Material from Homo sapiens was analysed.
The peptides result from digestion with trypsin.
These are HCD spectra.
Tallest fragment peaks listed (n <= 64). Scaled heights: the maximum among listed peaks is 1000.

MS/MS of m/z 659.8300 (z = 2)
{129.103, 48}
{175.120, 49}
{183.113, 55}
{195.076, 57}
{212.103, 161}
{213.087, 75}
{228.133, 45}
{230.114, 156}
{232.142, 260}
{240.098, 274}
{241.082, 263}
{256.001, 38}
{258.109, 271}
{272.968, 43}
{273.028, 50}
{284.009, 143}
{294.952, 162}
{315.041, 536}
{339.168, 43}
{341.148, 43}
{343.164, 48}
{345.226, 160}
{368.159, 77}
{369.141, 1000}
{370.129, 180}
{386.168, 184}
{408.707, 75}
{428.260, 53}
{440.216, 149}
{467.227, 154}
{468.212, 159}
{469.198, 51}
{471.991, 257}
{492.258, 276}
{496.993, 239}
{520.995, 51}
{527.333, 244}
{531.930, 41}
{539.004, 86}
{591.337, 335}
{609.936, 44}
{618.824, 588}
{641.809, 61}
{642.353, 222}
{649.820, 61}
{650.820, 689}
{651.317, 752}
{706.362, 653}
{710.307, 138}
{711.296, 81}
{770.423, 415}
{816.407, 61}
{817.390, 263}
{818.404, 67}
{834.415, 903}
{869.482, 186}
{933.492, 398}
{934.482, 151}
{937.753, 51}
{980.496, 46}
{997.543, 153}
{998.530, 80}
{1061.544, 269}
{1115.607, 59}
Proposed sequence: QEQVQDVM[Oxidation]LGR (confident)
Modifications: oxidation on M8
Monoisotopic mass: 1317.6347 Da
Mass error: +8.1 ppm
Intensity explained: 70%
Cleavages seen: 9 of 10
Observed mass: 1317.645 Da
Explained peaks:
{129.103, 48} ?
{175.120, 49} y1
{183.113, 55} ?
{195.076, 57} ?
{212.103, 161} ?
{213.087, 75} ?
{228.133, 45} internal-QV
{230.114, 156} a2
{232.142, 260} y2
{240.098, 274} b2-H2O
{241.082, 263} b2-NH3
{256.001, 38} ?
{258.109, 271} b2
{272.968, 43} ?
{273.028, 50} ?
{284.009, 143} ?
{294.952, 162} ?
{315.041, 536} ?
{339.168, 43} ?
{341.148, 43} ?
{343.164, 48} internal-VQD
{345.226, 160} y3
{368.159, 77} b3-H2O
{369.141, 1000} b3-NH3
{370.129, 180} ?
{386.168, 184} b3
{408.707, 75} y7-H2O(2+)
{428.260, 53} y4-CH4SO
{440.216, 149} ?
{467.227, 154} b4-H2O
{468.212, 159} b4-NH3
{469.198, 51} ?
{471.991, 257} ?
{492.258, 276} y4
{496.993, 239} ?
{520.995, 51} ?
{527.333, 244} y5-CH4SO
{531.930, 41} ?
{539.004, 86} ?
{591.337, 335} y5
{609.936, 44} ?
{618.824, 588} ?
{641.809, 61} ?
{642.353, 222} ?
{649.820, 61} ?
{650.820, 689} precursor-H2O(2+)
{651.317, 752} precursor-NH3(2+)
{706.362, 653} y6
{710.307, 138} b6-H2O
{711.296, 81} b6-NH3
{770.423, 415} y7-CH4SO
{816.407, 61} y7-H2O
{817.390, 263} y7-NH3
{818.404, 67} ?
{834.415, 903} y7
{869.482, 186} y8-CH4SO
{933.492, 398} y8
{934.482, 151} ?
{937.753, 51} ?
{980.496, 46} ?
{997.543, 153} y9-CH4SO
{998.530, 80} ?
{1061.544, 269} y9
{1115.607, 59} ?